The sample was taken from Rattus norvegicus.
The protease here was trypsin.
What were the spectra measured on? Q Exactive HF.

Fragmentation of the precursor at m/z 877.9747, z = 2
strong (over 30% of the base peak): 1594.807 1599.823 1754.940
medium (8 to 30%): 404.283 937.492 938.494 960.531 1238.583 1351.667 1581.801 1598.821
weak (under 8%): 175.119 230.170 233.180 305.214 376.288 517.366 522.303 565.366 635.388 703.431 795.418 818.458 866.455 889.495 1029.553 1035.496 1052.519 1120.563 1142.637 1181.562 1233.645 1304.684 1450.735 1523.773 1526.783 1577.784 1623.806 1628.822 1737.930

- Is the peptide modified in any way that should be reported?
  Yes, it bears a TMTpro tag on the N-terminus and carbamidomethylation on C8.

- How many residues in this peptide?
  Its length is 13 residues.

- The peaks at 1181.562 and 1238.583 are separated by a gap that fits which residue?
  The residue mass of glycine (G) is 57.021, which matches the gap of 57.021.

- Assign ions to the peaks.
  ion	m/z
y1	175.119
tag ion	305.214
a1	376.288
b1	404.283
b2	517.366
y4	522.303
y5	635.388
b4	703.431
y6	795.418
b5	818.458
y7	866.455
b6	889.495
y8	937.492
b7	960.531
y9-NH3	1035.496
y9	1052.519
b8	1120.563
y10	1181.562
b9	1233.645
y11	1238.583
b10	1304.684
y12	1351.667
precursor	1754.940

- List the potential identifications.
  [TMTpro]-VIGEDAAC[Carbamidomethyl]IAYIR - confident, 99%